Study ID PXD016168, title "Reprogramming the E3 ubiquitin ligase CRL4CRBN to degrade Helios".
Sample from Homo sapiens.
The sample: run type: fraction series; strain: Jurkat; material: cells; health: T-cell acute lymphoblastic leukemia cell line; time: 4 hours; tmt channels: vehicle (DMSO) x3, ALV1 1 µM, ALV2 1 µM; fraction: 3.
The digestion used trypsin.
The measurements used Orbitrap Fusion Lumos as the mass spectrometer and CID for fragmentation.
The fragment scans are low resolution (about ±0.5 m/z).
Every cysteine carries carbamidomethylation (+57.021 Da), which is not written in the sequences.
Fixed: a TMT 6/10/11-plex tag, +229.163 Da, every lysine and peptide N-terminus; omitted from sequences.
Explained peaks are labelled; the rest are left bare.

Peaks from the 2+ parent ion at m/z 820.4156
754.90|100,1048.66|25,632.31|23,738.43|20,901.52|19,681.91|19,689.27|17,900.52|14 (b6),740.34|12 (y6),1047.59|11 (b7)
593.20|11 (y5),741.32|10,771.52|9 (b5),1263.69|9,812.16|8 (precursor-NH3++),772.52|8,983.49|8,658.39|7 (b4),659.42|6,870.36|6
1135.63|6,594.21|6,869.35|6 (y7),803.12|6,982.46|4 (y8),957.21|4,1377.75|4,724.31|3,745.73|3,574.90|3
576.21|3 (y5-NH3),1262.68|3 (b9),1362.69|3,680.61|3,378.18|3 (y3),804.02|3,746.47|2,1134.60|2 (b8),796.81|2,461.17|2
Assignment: VDTILEFSQNMN (confidence 99%)
Mods: only the fixed ones; Formula: C68[13C]4H115N16[15N]O24S; Mass error: +2.5 ppm; Intensity explained: 23%; Bonds covered: 6 of 11; Protein match: Exportin-1 (XPO1, O14980); Residues: 63-74; Order not fixed by the main ion series: V1-I4, N10-N12